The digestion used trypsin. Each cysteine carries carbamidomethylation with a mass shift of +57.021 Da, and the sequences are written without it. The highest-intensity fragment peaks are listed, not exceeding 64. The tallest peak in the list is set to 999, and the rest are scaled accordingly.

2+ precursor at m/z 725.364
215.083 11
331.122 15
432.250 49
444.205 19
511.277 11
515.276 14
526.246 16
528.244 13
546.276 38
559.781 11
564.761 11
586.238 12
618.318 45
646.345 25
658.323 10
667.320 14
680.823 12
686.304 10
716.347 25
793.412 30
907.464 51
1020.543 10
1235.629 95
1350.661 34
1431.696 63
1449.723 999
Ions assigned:
- internal DTN, 331.122
- y3, 432.250
- internal DTNL, 444.205
- b5-NH3, 526.246
- y10++, 618.318
- y5, 646.345
- y11-NH3++, 667.320
- prec-H2O++, 716.347
- y6, 793.412
- y7, 907.464
- y8, 1020.543
- y10, 1235.629
- y11, 1350.661
- prec, 1449.723
Assignment: VDTNLNFVDREK
Confidence in the match: confident
Molecular formula: C62H100N18O22
Theoretical neutral mass: 1448.7260 Da
Observed mass: 1448.713 Da
Order not fixed by the main ion series: T3-N4, V8-D9, R10-K12